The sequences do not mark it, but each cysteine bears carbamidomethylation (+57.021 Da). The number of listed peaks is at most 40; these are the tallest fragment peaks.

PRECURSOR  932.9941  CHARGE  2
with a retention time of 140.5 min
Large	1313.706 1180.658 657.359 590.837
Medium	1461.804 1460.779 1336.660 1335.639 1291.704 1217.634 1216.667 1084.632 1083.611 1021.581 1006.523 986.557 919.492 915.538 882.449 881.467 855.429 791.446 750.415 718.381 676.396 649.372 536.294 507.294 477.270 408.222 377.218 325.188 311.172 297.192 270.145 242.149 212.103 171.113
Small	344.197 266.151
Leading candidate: IGAYFPPLSLEELRPY
How sure: 0.90
Modifications: none; Elemental formula: C90H133N19O24; Theoretical neutral mass: 1863.9771 Da; Mass error: -1.8 ppm; Explained intensity: 30%; Bonds covered: 7 of 15; Precursor neutral mass: 1863.974 Da; Peptide ends: one end was not made by the enzyme; Order not shown by the fragments: I1-G2, P7-L8, L10-Y16
Ions assigned:
1313.706	y11
657.359	y11(2+)
1216.667	y10
1460.779	y12
242.149	b3
171.113	b2
1006.523	y8
919.492	y7

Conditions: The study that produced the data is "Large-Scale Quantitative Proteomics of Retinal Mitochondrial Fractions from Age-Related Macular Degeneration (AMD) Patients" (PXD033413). Species sampled: Homo sapiens. Sample conditions: material: retinal pigment epithelium, organelle-enriched fraction; clinical group: early AMD (Minnesota Grading System stage 2). Digest: trypsin. Which instrument? Orbitrap Fusion Lumos.